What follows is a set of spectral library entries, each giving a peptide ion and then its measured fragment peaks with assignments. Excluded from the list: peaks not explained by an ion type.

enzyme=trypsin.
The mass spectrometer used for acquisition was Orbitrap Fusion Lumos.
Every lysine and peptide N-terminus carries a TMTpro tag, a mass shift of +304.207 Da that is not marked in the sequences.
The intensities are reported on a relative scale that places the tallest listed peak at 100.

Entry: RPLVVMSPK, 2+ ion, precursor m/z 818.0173
305.215(9.0) [whole tag]
451.318(13.4) [y(1)]
461.315(77.7) [b(1)]
548.372(100.0) [y(2)]
635.404(24.9) [y(3)]
753.487(13.6) [b(4)-17]
766.443(20.3) [y(4)]
809.503(90.8) [precursor-17^2]
852.555(14.9) [b(5)-17]
865.508(12.7) [y(5)]
869.587(14.5) [b(5)]
983.602(11.3) [b(6)-17]
1000.620(18.4) [b(6)]
1059.663(23.7) [y(7)-18]
1070.630(17.8) [b(7)-17]
1087.664(24.6) [b(7)]
1174.721(43.7) [y(8)]
P(correct): 0.99